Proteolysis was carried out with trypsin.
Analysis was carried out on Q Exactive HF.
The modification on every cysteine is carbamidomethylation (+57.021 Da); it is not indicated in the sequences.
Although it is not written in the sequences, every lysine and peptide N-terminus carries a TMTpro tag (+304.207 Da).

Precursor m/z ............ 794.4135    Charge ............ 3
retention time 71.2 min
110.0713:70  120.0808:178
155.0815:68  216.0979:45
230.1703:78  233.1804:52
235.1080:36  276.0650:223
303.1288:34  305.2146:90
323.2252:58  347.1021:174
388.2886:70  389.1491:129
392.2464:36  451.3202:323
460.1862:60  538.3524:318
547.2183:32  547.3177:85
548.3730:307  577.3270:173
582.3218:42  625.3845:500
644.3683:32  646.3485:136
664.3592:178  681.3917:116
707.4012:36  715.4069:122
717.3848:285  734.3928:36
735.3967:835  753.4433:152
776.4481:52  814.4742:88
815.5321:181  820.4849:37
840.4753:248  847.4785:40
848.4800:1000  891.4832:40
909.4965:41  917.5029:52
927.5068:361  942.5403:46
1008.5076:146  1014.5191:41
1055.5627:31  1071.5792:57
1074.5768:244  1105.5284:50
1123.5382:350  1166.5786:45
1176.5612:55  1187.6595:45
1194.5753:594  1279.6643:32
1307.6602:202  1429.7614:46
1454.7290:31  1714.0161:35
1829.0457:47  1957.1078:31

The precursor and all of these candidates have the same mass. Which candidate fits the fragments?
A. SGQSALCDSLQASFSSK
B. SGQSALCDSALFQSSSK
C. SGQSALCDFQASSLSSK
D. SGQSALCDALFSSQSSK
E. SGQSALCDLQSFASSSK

SGQSALCDALFSSQSSK, choice D. Matched b and y ions by option: 10 for A, 11 for B, 10 for C, 18 for D and 10 for E.

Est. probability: 99%
What each peak is: 451.3202 -> y1 | 538.3524 -> y2 | 625.3845 -> y3 | 753.4433 -> y4 | 840.4753 -> y5 | 927.5068 -> y6 | 1074.5768 -> y7 | 1187.6595 -> y8 | 392.2464 -> b1 | 577.3270 -> b3 | 664.3592 -> b4 | 735.3967 -> b5 | 848.4800 -> b6 | 1008.5076 -> b7 | 1123.5382 -> b8 | 1194.5753 -> b9 | 1307.6602 -> b10 | 1454.7290 -> b11 | 909.4965 -> y6-18 | 646.3485 -> b4-18 | 717.3848 -> b5-18 | 1105.5284 -> b8-18 | 1176.5612 -> b9-18 | 707.4012 -> a5 | 820.4849 -> a6 | 1166.5786 -> a9 | 1279.6643 -> a10 | 216.0979 -> QS internal | 235.1080 -> FS internal | 276.0650 -> CD internal | 303.1288 -> SSQ internal | 347.1021 -> CDA internal | 389.1491 -> LCD internal | 460.1862 -> ALCD internal | 120.0808 -> Imm-F | 305.2146 -> cleaved tag